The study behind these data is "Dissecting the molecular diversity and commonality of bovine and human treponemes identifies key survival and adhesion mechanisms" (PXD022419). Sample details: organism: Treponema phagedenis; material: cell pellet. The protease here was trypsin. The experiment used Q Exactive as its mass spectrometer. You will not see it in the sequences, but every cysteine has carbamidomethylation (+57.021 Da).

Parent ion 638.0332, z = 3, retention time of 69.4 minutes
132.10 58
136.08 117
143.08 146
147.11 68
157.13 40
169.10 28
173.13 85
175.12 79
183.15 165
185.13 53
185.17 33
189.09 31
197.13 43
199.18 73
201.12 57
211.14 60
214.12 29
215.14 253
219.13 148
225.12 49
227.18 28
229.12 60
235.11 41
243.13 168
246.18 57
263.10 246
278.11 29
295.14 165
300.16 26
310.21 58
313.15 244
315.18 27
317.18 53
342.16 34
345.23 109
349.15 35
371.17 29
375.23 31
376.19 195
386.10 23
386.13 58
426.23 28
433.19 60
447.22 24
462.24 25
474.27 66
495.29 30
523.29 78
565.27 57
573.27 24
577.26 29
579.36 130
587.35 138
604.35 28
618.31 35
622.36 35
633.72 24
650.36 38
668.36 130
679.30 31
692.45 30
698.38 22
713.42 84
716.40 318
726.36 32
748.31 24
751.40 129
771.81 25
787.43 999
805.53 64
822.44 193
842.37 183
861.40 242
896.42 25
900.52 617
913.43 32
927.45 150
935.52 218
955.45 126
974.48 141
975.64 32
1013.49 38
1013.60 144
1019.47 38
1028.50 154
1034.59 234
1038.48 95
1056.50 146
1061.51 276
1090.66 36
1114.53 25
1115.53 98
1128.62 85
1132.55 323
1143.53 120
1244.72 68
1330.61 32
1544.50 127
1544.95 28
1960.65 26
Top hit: ELLPSQPIVLANYVEVK (confidence 0.99)
Calculated mass: 1911.0717 Da | Mass error: +3.2 ppm | Intensity explained: 18% | Bond coverage: 9 of 16 | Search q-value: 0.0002
Ion assignments: a2 (215.14); y9 (1034.59); y8 (935.52); y7 (822.44); b2 (243.13); b6 (668.36); y6 (751.40); immonium Y (136.08); y1 (147.11); y11 (1244.72); y2 (246.18); b2-H2O (225.12); b6-H2O (650.36); b10 (1090.66); y3 (375.23)